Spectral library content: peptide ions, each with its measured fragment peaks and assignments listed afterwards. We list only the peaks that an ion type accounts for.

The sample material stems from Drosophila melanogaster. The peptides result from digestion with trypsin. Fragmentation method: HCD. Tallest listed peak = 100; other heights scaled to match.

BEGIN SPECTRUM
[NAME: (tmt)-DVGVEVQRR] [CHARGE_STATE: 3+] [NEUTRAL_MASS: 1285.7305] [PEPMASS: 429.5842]
112.09 | 26% <imm(R-NH3)>
157.10 | 6% <int(VG)>
157.11 | 8% <y1-H2O>
158.09 | 12% <y1-NH3>
175.12 | 85% <y1>
201.12 | 9% <int(VE-CO)>
229.12 | 7% <int(VE)>
230.17 | 42% <tag ion>
279.68 | 25% <y4 2+>
345.20 | 41% <b1>
416.27 | 12% <a2>
422.24 | 11% <y7 2+>
442.25 | 25% <y3-NH3>
444.27 | 22% <b2>
459.28 | 7% <y3>
471.78 | 45% <y8 2+>
501.29 | 100% <b3>
541.32 | 24% <y4-NH3>
572.36 | 18% <a4>
600.36 | 31% <b4>
670.36 | 27% <y5-NH3>
687.39 | 10% <y5>
729.40 | 27% <b5>
826.45 | 25% <y7-NH3>
END SPECTRUM
Estimated probability: 0.99

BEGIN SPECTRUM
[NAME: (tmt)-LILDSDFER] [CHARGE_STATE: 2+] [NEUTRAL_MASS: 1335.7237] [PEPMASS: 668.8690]
112.09 | 11% <imm(R-NH3)>
120.08 | 72% <imm(F)>
158.09 | 21% <y1-NH3>
175.12 | 76% <y1>
230.17 | 100% <tag ion>
249.12 | 12% <int(FE-CO)>
277.12 | 6% <int(FE)>
287.14 | 8% <y2-NH3>
304.16 | 5% <y2>
315.26 | 32% <a1>
343.25 | 45% <b1>
428.34 | 6% <a2>
434.20 | 8% <y3-NH3>
451.23 | 38% <y3>
456.34 | 21% <b2>
569.42 | 6% <b3>
635.28 | 6% <y5-H2O>
653.29 | 33% <y5>
684.45 | 15% <b4>
886.51 | 11% <b6>
END SPECTRUM
Estimated probability: 0.99

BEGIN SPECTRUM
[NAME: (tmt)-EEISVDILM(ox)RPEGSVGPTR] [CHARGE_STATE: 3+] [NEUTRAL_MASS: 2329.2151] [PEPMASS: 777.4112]
112.09 | 16% <imm(R-NH3)>
155.08 | 9% <int(GP)>
158.09 | 9% <y1-NH3>
171.11 | 8% <int(PT-CO)>
175.12 | 57% <y1>
187.07 | 9% <int(EG)>
199.11 | 13% <int(PT)>
227.10 | 18% <int(PE)>
230.17 | 48% <tag ion>
302.14 | 8% <int(SVD)>
331.22 | 11% <a1>
356.19 | 12% <y3-NH3>
359.21 | 23% <b1>
413.22 | 16% <y4-NH3>
460.26 | 11% <a2>
488.26 | 33% <b2>
528.28 | 11% <y10 2+>
601.34 | 23% <b3>
673.36 | 25% <y7>
688.37 | 27% <b4>
756.08 | 40% <precursor-CH4SO 3+>
787.44 | 16% <b5>
899.46 | 66% <y9>
902.47 | 100% <b6>
987.56 | 9% <a7>
1015.55 | 24% <b7>
1038.53 | 9% <y10-NH3>
END SPECTRUM
Estimated probability: 0.99